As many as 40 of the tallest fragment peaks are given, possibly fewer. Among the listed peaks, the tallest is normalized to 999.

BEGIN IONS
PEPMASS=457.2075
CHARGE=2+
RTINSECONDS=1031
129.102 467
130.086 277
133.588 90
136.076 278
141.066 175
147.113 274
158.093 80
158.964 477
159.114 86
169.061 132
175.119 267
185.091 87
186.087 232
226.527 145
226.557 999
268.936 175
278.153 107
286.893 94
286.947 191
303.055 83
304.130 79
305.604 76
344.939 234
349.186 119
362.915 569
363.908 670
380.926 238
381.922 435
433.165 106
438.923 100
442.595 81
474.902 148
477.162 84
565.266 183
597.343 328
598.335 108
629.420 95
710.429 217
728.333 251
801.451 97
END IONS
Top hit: ANYDTAMK
ID confidence: confident
Not ruled out: none in contention
Modifications: none; Precursor mass error: -0.7 ppm; Cleavages seen: 5 of 7; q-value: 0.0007; Observed mass: 912.400 Da
Interpreted peaks: 147.113 = y1 +K, 278.153 = y2 +M, 349.186 = y3 +A, 565.266 = y5 +DT, 728.333 = y6 +Y, 186.087 = b2 +AN, 129.102 = y1-18, 130.086 = y1-17, 169.061 = b2-17, 158.093 = a2, 304.130 = internal TAM, 136.076 = imm(Y)

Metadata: organism=Fomitopsis pinicola. Proteins were cut into peptides with trypsin. The instrument was Orbitrap Exploris 480.